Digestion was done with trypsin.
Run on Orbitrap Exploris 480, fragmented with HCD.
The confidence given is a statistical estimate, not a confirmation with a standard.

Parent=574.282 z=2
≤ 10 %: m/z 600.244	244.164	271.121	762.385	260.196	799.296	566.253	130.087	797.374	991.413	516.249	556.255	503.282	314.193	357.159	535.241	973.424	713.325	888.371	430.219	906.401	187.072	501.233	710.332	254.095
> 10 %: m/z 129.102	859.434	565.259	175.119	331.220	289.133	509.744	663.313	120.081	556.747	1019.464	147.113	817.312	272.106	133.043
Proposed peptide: KC[Carbamidomethyl]PVC[Carbamidomethyl]GGELK (near certain)
Monoisotopic mass: 1146.5526 Da
Bonds covered: 7 of 9
Precursor neutral mass: 1146.549 Da
Ion assignments: 147.113: y1 +K | 260.196: y2 +L | 503.282: y5 +GGE | 663.313: y6 +C[Carbamidomethyl] | 762.385: y7 +V | 859.434: y8 +P | 430.219: y8^2 | 1019.464: y9 +C[Carbamidomethyl] | 289.133: b2 +KC[Carbamidomethyl] | 888.371: b8 | 501.233: b9^2 +L | 129.102: y1-H2O | 130.087: y1-NH3 | 271.121: b2-H2O | 272.106: b2-NH3 | 357.159: C[Carbamidomethyl]PV internal | 600.244: PVC[Carbamidomethyl]GGE internal | 133.043: immonium C(cam)